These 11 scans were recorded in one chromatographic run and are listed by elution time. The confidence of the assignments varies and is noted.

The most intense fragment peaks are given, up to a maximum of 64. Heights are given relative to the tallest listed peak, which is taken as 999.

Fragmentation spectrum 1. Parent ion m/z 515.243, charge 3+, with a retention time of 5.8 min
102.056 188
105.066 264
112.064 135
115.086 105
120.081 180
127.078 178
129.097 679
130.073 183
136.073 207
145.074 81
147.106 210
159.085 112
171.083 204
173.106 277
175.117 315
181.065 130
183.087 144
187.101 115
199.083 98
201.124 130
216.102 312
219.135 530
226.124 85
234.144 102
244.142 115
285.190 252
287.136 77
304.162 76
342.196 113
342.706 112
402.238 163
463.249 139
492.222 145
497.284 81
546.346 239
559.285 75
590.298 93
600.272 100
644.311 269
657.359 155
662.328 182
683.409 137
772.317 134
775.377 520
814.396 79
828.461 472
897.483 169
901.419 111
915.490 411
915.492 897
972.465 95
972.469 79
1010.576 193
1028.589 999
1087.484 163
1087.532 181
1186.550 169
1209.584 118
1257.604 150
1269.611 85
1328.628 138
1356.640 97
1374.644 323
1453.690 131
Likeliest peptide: SQAAVDASSHGMPASK
Confidence: strong
Order not fixed by the main ion series: S1-Q2, S9-H10, G11-M12, P13-A14, S15-K16
Annotated peaks: {"b2": 216.10, "y12": 1186.55, "y4": 402.24, "y11": 1087.48, "y13": 1257.60, "y14": 1328.63, "y9": 901.42, "y2": 234.14, "y10": 972.47, "y6": 590.30, "y8": 814.40, "b3": 287.14}

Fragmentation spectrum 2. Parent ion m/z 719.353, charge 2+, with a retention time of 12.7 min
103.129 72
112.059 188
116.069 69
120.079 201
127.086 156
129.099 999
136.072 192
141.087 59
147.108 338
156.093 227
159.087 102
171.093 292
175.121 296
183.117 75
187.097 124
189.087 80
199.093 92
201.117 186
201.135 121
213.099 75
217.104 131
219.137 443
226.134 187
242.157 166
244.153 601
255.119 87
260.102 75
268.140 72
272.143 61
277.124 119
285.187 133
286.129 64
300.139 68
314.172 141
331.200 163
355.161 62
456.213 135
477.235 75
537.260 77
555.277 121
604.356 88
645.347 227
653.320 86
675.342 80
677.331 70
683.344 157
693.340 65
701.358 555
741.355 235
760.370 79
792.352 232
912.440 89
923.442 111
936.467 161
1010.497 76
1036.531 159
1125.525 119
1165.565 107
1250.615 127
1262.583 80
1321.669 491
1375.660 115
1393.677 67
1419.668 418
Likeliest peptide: DRELYDAYVHR isolated at M+1
Confidence: very strong
Order not fixed by the main ion series: A7-V9
Annotated peaks: {"y10": 1321.67, "y1": 175.12, "b6": 792.35, "y5": 645.35, "y8": 1036.53, "b9": 1125.53, "y7": 923.44, "y9": 1165.57, "b10": 1262.58, "y6": 760.37, "b5": 677.33}

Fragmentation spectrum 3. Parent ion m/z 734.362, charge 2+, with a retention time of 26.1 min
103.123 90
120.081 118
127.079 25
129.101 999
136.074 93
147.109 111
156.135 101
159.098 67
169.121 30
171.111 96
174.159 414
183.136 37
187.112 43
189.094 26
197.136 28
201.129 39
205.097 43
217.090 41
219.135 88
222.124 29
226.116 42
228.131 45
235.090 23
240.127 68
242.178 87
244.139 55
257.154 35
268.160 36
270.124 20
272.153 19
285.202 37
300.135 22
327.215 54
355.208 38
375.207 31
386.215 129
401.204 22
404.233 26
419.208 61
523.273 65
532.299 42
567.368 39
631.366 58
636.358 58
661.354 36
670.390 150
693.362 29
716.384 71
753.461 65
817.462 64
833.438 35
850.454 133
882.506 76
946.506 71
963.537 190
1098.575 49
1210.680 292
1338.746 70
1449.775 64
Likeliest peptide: FGTSEESVVLPM[Oxidation]R
Confidence: moderate
Alternatives: FGTSEESVVLP[Oxidation]MR [very weak]
Annotated peaks for the first candidate: {"imm(F)": 120.08, "y8-CH4SO": 882.51, "y8": 946.51, "y7-CH4SO": 753.46, "y7": 817.46, "y3": 419.21, "y5": 631.37, "y10-CH4SO": 1098.58, "b2": 205.10, "y4": 532.30, "y3-CH4SO": 355.21}

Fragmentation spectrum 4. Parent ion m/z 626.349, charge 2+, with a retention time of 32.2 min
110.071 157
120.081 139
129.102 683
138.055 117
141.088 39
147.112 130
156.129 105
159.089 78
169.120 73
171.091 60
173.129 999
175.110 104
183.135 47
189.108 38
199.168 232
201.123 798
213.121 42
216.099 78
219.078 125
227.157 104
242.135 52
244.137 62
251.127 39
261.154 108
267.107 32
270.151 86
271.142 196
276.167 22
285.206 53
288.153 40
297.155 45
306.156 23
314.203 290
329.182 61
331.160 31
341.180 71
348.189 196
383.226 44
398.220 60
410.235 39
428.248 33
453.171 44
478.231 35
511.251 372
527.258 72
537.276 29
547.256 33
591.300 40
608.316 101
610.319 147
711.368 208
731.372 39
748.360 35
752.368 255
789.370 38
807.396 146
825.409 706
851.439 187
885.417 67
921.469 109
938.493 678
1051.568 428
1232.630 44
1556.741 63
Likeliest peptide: SLIINTVYSNK
Confidence: very strong
Order not fixed by the main ion series: S1-L2
Annotated peaks: {"a2": 173.13, "b2": 201.12, "y7": 825.41, "y1-H2O": 129.10, "y8": 938.49, "y9": 1051.57, "y4": 511.25, "b3": 314.20, "y6": 711.37, "y3": 348.19, "y5": 610.32, "y7-H2O": 807.40, "y1": 147.11, "y8-NH3": 921.47, "y2": 261.15, "internal-NT": 216.10, "internal-INT": 329.18, "internal-NTVY": 478.23, "internal-INTV": 428.25, "y3-NH3": 331.16}

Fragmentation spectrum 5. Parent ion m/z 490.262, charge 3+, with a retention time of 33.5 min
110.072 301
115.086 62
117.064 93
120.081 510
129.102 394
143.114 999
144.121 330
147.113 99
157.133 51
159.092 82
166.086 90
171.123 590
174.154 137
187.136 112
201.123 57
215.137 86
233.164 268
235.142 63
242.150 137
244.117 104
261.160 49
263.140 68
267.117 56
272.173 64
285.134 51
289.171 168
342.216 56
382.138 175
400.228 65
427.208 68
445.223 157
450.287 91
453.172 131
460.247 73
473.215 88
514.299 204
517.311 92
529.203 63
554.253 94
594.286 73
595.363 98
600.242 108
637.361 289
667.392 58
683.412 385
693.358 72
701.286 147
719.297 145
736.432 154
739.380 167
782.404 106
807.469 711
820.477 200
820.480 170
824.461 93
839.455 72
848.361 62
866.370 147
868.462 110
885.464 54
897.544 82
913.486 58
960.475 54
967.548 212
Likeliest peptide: SGNEIFHGLIQPR isolated at M+1
Confidence: weak
Annotated peaks: {"imm(F)": 120.08, "y6": 683.41, "imm(H)": 110.07, "y8": 967.55, "y7": 820.48, "a2": 117.06, "y3": 400.23, "y2": 272.17, "y6++": 342.22}

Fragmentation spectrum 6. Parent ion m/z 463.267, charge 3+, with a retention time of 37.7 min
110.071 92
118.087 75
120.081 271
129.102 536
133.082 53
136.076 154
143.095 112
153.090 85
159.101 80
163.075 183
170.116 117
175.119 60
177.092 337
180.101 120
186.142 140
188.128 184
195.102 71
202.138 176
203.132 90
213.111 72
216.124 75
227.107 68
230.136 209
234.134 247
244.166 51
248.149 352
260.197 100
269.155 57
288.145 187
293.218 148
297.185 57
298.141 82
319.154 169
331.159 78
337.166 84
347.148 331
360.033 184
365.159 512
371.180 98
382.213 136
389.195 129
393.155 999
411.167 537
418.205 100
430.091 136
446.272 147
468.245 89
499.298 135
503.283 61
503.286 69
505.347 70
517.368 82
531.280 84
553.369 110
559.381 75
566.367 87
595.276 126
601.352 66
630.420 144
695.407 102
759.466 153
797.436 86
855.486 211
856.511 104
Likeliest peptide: SKDSIPEALSVLK isolated at M+1
Confidence: strong
Order not fixed by the main ion series: S1-D3, S4-I5, L9-V11, L12-K13
Annotated peaks: {"y1-H2O": 129.10, "y7": 759.47, "y6": 630.42, "y8": 856.51, "y2": 260.20, "b5": 531.28, "b3": 331.16, "y5": 559.38, "a5": 503.28}

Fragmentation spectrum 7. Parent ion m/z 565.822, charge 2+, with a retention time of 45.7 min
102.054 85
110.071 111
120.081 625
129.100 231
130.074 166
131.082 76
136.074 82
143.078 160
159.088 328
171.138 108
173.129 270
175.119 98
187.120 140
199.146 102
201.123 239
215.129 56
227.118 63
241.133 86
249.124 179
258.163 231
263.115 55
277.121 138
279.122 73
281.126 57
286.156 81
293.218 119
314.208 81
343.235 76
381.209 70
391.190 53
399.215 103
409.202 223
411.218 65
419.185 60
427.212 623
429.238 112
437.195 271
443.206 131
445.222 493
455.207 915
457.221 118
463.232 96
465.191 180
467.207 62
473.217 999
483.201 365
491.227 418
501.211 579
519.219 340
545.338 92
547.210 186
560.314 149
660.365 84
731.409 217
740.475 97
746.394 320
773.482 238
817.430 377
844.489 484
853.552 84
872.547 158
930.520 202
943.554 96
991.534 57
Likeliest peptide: WVLADVTVAR isolated at M+1
Confidence: strong
Order not fixed by the main ion series: V6-A9
Annotated peaks: {"y8": 844.49, "a2": 258.16, "y7": 731.41, "y4-NH3": 429.24, "y1": 175.12, "y9": 943.55, "y5": 545.34, "y6": 660.37, "b2": 286.16}

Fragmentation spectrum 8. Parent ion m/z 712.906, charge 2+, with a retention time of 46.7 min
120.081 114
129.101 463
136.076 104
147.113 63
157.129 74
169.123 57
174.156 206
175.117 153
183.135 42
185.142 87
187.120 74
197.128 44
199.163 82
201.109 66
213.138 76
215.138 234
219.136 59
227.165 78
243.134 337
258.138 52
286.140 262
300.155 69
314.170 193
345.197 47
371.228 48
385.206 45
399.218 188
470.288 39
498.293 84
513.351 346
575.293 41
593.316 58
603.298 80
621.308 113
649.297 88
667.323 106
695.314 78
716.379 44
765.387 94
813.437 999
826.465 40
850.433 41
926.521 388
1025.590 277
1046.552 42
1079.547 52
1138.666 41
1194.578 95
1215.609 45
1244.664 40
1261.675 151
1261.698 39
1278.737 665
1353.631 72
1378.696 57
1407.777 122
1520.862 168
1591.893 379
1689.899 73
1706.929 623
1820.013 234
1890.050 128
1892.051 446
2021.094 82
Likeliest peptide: GDLLVLPAGIYHR isolated at M+1
Confidence: very strong
Order not fixed by the main ion series: G1-L3, A8-H12
Annotated peaks: {"y7": 813.44, "y8": 926.52, "y9": 1025.59, "b3": 286.14, "y1": 175.12, "imm(Y)": 136.08, "b5": 498.29, "y6": 716.38, "y10": 1138.67}

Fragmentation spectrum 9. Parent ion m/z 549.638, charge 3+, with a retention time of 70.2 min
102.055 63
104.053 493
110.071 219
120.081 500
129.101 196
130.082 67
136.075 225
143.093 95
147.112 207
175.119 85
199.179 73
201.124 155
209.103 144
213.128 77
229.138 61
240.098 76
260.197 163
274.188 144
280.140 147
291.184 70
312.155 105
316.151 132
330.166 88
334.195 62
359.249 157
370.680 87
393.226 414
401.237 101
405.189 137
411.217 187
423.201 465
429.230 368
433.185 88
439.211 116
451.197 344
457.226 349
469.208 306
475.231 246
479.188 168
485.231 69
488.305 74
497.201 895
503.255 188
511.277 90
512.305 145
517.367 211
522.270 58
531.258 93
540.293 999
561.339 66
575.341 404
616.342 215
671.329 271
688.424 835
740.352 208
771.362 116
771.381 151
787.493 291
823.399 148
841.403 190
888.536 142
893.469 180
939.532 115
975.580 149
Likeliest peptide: HAALFMSTVLSEVLK isolated at M+1
Confidence: very strong
Order not fixed by the main ion series: H1-A2, E12-V13
Annotated peaks: {"b5": 540.29, "y6": 688.42, "imm(F)": 120.08, "imm(M)": 104.05, "b4": 393.23, "y5": 575.34, "y7": 787.49, "b6": 671.33, "imm(H)": 110.07, "b7-H2O": 740.35, "y1": 147.11, "y1-H2O": 129.10, "b8-H2O": 841.40, "y2": 260.20, "internal-TV": 201.12, "y9": 975.58, "b3": 280.14, "b2": 209.10, "y8": 888.54, "internal-SEV": 316.15, "internal-LSE-H2O": 312.16, "internal-STVL": 401.24, "internal-LSE": 330.17, "b7-H2O++": 370.68, "y4": 488.31, "imm(E)": 102.06}

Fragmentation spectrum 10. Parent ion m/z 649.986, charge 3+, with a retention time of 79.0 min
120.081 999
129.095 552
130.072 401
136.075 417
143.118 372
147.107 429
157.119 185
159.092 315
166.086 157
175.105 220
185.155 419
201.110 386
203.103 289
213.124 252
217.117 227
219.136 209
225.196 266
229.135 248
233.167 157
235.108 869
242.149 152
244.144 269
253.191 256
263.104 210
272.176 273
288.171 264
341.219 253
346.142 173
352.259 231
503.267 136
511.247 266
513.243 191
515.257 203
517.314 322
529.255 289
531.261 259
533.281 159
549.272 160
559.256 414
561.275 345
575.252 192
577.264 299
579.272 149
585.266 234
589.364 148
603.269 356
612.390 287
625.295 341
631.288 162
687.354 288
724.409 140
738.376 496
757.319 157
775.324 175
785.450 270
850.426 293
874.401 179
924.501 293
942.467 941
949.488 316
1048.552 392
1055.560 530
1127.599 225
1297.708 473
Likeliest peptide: DFTAEQTVLGFINNYSK isolated at M+1
Confidence: strong
Order not fixed by the main ion series: D1-F2, T3-V8, G10-F11, N14-K17
Annotated peaks: {"imm(F)": 120.08, "y8": 942.47, "a2": 235.11, "y9": 1055.56, "y6": 738.38, "imm(Y)": 136.08, "y5": 625.30, "y4": 511.25, "y2-NH3": 217.12, "b2": 263.10, "b8-H2O": 874.40, "b7-H2O": 775.32, "b3-H2O": 346.14}

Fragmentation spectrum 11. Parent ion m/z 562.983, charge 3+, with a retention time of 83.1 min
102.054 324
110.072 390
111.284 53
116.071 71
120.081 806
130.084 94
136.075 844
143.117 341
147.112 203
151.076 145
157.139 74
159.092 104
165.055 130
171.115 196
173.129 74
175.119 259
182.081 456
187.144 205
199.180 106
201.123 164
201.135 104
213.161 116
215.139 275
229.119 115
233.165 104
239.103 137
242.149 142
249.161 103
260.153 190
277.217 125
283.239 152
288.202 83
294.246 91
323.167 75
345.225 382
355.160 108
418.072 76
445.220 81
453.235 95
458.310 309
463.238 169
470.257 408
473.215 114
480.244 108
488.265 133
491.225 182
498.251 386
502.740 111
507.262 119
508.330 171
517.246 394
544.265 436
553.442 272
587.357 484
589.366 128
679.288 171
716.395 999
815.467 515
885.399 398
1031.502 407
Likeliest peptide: GLLQMQSLVEELGLR isolated at M+1
Confidence: very strong
Order not fixed by the main ion series: G1-L2, L3-L8
Annotated peaks: {"y6": 716.40, "y7": 815.47, "y5": 587.36, "y3": 345.23, "a2": 143.12, "imm(E)": 102.05, "y4": 458.31, "y1": 175.12, "b2": 171.12, "y2": 288.20}

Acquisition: Protease: trypsin.